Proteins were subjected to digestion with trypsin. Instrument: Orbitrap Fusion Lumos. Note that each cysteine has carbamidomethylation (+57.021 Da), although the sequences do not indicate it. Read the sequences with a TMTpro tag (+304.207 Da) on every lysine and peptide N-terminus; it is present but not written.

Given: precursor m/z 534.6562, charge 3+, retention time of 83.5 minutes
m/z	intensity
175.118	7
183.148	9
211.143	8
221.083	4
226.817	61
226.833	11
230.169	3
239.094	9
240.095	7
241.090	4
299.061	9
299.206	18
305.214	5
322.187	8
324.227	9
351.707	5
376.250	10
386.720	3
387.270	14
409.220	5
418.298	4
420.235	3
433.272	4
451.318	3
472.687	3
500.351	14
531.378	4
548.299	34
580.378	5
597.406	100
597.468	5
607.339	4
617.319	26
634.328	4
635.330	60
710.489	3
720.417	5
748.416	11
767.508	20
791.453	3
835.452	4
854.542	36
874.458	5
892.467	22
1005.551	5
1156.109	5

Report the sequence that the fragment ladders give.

The neutral mass of the precursor (m/z 534.6562, 3+) is 1600.947 Da.

y ladder from the C-terminus, baseline water + proton = 19.018:
y1 175.118: +156.100 = R
y3 387.270: +212.152 = tentatively L/I + V, order unknown
y4 500.351: +113.081 = L/I
y5 597.406: +97.055 = P
y6 710.489: +113.083 = L/I
y7 767.508: +57.019 = G
y8 854.542: +87.034 = S
MH+ exceeds the last y ion by 747.41, corresponding to an unresolved gap

b fragments, read from the N-terminus, starting with one proton (1.007):
b1 376.250: +375.243 = A with the terminal +304.21
b2 433.272: +57.022 = G
b3 548.299: +115.027 = D
b4 635.330: +87.031 = S
b5 748.416: +113.086 = L/I
b6 835.452: +87.036 = S
b7 892.467: +57.015 = G
b8 1005.551: +113.084 = L/I

That gives AGDSLSGLPL[212.152]R; these steps do not settle the rest. I and L are not distinguished.

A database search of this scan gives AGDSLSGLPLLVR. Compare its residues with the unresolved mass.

- LV: calculated 212.152, observed 212.152
Total: 1600.947 Da calculated, 1600.947 Da from the precursor.

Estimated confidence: firm
Annotated peaks: 175.118 (y1); 183.148 (internal-LP-CO); 211.143 (internal-LP); 299.206 (y5 2+); 305.214 (tag ion); 324.227 (internal-LPL); 376.250 (b1); 387.270 (y3); 433.272 (b2); 500.351 (y4); 548.299 (b3); 580.378 (y5-NH3); 597.406 (y5); 607.339 (a4); 617.319 (b4-H2O); 635.330 (b4); 710.489 (y6); 720.417 (a5); 748.416 (b5); 767.508 (y7); 835.452 (b6); 854.542 (y8); 874.458 (b7-H2O); 892.467 (b7); 1005.551 (b8)